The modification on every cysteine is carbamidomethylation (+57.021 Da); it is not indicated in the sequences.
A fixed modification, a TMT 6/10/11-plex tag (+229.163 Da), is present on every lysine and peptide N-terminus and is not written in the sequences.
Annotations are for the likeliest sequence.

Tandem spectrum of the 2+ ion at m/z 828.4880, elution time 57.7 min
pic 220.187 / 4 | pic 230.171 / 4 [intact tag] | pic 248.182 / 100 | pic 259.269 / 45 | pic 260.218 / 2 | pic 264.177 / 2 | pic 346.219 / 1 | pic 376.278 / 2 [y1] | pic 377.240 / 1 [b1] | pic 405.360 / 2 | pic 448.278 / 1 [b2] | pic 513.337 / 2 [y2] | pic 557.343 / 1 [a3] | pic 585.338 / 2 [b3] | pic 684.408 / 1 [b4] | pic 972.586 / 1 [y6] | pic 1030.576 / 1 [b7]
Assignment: FAHVFQAIHK - 90%
Mods: only the fixed ones | Molecular formula: C74[13C]8H124N18[15N]2O16 | Protein: Probable cytosol aminopeptidase (pepA, O32106) | Measured neutral mass: 1654.961 Da | Order taken from the database: F5-A7

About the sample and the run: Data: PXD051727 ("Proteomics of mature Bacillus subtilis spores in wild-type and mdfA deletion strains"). Derived from Bacillus subtilis PY79. Experimental condition: strain: PY79; material: mature spores; extract: high pH reversed-phase peptide fraction; fraction: 8. The digest was prepared with trypsin. Instrument of acquisition: Orbitrap Fusion.